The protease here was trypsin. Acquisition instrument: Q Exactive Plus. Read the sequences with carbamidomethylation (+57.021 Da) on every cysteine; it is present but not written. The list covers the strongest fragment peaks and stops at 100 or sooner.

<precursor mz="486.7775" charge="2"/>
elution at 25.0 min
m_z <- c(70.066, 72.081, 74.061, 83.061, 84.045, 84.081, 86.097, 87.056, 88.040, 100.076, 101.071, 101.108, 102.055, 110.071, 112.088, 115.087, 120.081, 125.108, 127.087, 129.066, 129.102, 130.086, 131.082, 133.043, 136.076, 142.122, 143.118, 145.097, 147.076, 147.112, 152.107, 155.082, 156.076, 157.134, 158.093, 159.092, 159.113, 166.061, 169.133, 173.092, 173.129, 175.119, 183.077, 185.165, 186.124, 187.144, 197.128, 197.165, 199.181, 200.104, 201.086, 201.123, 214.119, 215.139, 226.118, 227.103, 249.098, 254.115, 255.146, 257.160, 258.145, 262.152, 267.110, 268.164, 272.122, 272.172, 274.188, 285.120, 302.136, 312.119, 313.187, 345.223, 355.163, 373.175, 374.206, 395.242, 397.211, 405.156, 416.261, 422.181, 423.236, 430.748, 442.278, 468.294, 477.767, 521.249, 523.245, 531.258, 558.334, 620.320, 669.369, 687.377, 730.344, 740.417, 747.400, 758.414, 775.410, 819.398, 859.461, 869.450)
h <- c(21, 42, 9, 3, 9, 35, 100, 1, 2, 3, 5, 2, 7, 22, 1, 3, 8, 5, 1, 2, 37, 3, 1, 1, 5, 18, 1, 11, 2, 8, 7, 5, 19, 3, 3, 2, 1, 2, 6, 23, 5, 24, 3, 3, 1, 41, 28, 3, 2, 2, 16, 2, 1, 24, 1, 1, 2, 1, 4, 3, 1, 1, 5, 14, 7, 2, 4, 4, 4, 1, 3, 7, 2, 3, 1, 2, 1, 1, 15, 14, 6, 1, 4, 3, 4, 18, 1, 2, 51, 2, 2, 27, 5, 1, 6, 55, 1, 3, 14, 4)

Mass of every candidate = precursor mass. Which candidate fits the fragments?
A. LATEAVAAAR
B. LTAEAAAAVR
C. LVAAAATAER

It is B, LTAEAAAAVR.

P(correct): 99%
Annotation:
72.081: immonium V
74.061: immonium T
84.045: immonium E-H2O
86.097: immonium L/I
102.055: immonium E
112.088: immonium R-NH3
145.097: int TA-CO
155.082: int TA-H2O
158.093: y1-NH3
173.092: int TA
175.119: y1
183.077: int AE-H2O
187.144: a2
197.128: b2-H2O
201.086: int AE
214.119: int AAA
215.139: b2
254.115: int AEA-H2O
257.160: y2-NH3
268.164: b3-H2O
272.122: int AEA
274.188: y2
302.136: int TAE
313.187: int AAAV
345.223: y3
397.211: b4-H2O
416.261: y4
477.767: p-H2O²⁺
558.334: y6
669.369: y7-H2O
687.377: y7
758.414: y8
859.461: y9